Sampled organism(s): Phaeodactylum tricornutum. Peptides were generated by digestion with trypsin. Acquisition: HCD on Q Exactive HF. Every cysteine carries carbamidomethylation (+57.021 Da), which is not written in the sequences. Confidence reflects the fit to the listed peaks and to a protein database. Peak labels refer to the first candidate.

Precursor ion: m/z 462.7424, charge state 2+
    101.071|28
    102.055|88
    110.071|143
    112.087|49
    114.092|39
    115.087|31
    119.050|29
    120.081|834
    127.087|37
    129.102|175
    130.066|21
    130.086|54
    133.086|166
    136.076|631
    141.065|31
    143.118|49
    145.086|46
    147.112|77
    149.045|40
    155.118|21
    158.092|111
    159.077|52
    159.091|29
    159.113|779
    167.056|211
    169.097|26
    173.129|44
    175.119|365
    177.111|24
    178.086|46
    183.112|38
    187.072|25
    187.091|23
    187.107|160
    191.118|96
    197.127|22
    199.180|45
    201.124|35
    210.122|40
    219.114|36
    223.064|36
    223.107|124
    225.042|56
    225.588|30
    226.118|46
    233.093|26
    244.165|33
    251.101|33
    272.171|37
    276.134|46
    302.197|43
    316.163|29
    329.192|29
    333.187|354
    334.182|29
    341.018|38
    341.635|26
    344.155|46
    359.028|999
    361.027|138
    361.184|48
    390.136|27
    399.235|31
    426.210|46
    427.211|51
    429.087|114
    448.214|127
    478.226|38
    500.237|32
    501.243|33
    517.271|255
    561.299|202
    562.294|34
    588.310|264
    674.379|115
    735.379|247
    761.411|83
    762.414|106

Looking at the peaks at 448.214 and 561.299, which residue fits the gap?
The step is 113.085; leucine or isoleucine (L/I) has residue mass 113.084 and matches it.

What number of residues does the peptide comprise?
The peptide is 8 residues long.

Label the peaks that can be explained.
- immonium R-NH3, 112.087
- immonium Y, 136.076
- y1-NH3, 158.092
- y1, 175.119
- a2, 223.107
- b2-H2O, 233.093
- b2, 251.101
- y3-NH3, 316.163
- y3, 333.187
- y4, 448.214
- y5, 561.299
- y6, 674.379
- y7, 761.411

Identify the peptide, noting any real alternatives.
- YSIIDGTR (firm)